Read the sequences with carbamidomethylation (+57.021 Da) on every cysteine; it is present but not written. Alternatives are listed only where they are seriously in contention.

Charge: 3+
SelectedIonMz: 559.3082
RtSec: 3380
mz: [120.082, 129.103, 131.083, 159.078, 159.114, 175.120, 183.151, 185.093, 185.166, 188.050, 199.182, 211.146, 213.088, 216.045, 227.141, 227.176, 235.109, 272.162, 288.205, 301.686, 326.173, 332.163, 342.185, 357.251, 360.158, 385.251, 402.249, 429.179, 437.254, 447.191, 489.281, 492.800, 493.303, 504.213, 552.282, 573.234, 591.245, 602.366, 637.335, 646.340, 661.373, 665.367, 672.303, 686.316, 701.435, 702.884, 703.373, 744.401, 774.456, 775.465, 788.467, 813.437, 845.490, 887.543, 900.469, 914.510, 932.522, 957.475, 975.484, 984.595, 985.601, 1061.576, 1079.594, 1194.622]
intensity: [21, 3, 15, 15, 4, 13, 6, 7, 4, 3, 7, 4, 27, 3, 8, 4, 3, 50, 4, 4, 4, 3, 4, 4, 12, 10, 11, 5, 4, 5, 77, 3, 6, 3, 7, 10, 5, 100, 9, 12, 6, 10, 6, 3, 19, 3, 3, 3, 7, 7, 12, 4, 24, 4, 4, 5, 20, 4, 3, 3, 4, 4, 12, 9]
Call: SAILPDFSGSVISNIR [confident]
Calculated monoisotopic mass: 1674.8941 Da
Error: +5.2 ppm
Explained intensity: 81%
Backbone bonds with an ion: 14 of 15
Organism: Homo sapiens
Precursor neutral mass: 1674.903 Da
Residues the ladder does not order: S1-A2
Annotation: 175.120 is y1, 288.205 is y2, 402.249 is y3, 489.281 is y4, 602.366 is y5, 301.686 is y5^2+, 701.435 is y6, 788.467 is y7, 845.490 is y8, 932.522 is y9, 1079.594 is y10, 1194.622 is y11, 646.340 is y12^2+, 702.884 is y13^2+, 159.078 is b2, 272.162 is b3, 385.251 is b4, 744.401 is b7, 975.484 is b10, 914.510 is y9-H2O, 1061.576 is y10-H2O, 637.335 is y12-H2O^2+, 957.475 is b10-H2O, 131.083 is a2, 357.251 is a4, 183.151 is int(LP-CO), 185.093 is int(PD-CO), 199.182 is int(IL-CO), 211.146 is int(LP), 213.088 is int(PD), 227.176 is int(IL), 235.109 is int(FS), 326.173 is int(LPD), 360.158 is int(PDF), 447.191 is int(PDFS), 504.213 is int(PDFSG), 591.245 is int(PDFSGS), 120.082 is imm. F

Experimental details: Biological source: Homo sapiens. Which fragmentation method? HCD.